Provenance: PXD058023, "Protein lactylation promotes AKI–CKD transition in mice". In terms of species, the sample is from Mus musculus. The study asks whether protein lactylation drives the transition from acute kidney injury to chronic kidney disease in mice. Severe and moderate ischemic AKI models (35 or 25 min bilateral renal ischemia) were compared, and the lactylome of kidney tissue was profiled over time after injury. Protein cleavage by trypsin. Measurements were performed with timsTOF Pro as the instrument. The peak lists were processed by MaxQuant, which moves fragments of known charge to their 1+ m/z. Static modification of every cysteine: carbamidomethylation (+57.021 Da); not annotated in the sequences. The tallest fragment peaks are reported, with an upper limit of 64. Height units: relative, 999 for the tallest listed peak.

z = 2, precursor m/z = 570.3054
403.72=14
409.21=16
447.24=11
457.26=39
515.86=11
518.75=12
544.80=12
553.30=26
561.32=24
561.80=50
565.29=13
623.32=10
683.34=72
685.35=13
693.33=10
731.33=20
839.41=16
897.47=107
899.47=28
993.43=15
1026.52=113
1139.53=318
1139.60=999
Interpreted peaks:
ion	m/z
y5	683.34
y6	897.47
y7	1026.52
b3	457.26
prec-17^2+	561.80
prec	1139.60
ID: IEK[hydroxyisobutyryl]LEEHR (possible, 40%); or anything else (possible, 60%)
Measured neutral mass: 1138.596 Da